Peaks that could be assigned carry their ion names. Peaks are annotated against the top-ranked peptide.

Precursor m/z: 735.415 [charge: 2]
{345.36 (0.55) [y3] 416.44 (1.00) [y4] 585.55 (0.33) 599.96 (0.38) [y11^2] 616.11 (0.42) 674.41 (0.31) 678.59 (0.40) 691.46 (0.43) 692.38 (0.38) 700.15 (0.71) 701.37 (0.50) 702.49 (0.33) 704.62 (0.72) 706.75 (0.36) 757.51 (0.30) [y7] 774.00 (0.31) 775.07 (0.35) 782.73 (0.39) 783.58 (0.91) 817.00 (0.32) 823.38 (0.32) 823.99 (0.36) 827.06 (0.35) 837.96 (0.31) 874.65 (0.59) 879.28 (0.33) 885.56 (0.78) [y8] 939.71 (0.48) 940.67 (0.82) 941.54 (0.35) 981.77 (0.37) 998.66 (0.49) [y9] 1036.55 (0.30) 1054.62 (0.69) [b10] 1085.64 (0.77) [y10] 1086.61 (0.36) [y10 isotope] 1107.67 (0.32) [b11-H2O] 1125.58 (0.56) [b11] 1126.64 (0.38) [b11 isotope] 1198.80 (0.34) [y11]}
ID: DGVLSIQDLLAPTK
Confidence: very strong, 99%
Mods: none
Share of listed intensity explained: 37%
Bond coverage: 7 of 13
Order not fixed by the main ion series: D1-V3, D8-L10, P12-K14

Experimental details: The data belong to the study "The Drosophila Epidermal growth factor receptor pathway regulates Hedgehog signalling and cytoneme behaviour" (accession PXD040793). The sample was prepared from Drosophila melanogaster. The study asks how the EGFR pathway regulates Hedgehog signalling and cytoneme behaviour in Drosophila epithelia, with a focus on the Hh co-receptor Ihog. To find Ihog-binding proteins, larvae expressing Ihog-RFP or RFP alone were lysed, the tagged proteins were pulled down with RFP-Trap beads, and the co-precipitated proteins were identified by LC-MS/MS. Conditions of this sample: material: whole larvae; genotype: act-Gal4, Gal80ts > UAS-Ihog-RFP; treatment: RFP-Trap pull-down of Ihog-RFP; time: 18 h transgene expression; extract: RFP-Trap immunoprecipitate. The sample was digested using trypsin. Peptides were fragmented with CID and the spectra were recorded on LTQ Orbitrap Velos. Fragment masses are of low resolution, good to about 0.5 m/z.